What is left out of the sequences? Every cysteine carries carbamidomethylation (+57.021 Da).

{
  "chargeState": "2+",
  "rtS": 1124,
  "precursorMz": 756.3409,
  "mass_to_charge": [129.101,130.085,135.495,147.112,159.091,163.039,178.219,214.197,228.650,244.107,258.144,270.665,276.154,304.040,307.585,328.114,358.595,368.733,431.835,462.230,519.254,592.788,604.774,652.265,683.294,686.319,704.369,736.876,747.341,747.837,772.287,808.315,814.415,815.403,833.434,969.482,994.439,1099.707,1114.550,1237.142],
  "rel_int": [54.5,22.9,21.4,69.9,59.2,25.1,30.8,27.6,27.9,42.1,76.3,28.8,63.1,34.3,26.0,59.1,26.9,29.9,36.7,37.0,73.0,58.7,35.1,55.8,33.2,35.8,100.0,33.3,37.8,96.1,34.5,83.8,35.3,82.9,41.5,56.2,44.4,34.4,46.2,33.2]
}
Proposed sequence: (-17.03)-QSEAGSHQGKGWEK - very high, 99%
Modifications: cyclisation to pyroglutamate on the N-terminus; Explained intensity: 62%; Bonds covered: 7 of 13; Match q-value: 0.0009; Organism: Flavobacterium johnsoniae; Stretches of unproven order: Q1-E3, A4-S6, H7-Q8, G9-K10
Fragment ions: 704.369 y6, 747.837 parent-NH3^2, 808.315 b8, 815.403 y7-NH3, 258.144 y2-H2O, 519.254 y4, 147.112 y1, 276.154 y2, 159.091 immonium W, 328.114 b3, 592.788 y11^2, 969.482 y8, 129.101 y1-H2O, 244.107 internal GW, 747.341 parent-H2O^2, 462.230 y3, 814.415 y7-H2O, 683.294 b13^2, 130.085 y1-NH3

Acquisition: Taxon: Flavobacterium johnsoniae UW101. Sample conditions: strain: UW101; material: soluble fraction; extract: SDS-PAGE gel bands, trypsin digest. Proteins were digested with trypsin. The instrument in this experiment was Orbitrap Fusion Lumos.